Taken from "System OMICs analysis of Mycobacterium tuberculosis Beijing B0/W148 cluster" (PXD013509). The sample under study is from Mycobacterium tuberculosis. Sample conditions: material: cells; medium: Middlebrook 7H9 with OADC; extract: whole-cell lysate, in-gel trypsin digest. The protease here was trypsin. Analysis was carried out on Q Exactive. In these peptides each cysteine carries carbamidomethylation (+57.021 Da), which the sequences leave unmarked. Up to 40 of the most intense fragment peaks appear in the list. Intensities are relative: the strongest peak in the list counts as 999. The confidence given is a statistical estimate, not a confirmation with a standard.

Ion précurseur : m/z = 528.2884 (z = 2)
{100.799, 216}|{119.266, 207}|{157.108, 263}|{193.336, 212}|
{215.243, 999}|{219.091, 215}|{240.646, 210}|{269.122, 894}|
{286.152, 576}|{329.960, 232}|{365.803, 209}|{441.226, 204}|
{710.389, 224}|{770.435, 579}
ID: ERPSGTRPR 0.90
Molecular formula: C42H74N18O14 | Precursor mass error: -0.9 ppm | Bonds covered: 2 of 8 | Taxon: Mycobacterium tuberculosis | Measured neutral mass: 1054.562 Da | Residues whose order the peaks leave open: E1-R2, P3-P8
Marked peaks:
| m/z | ion |
|---|---|
| 157.108 | y1-H2O |
| 269.122 | b2-NH3 |
| 286.152 | b2 |
| 441.226 | b8^2+ |
| 770.435 | y7 |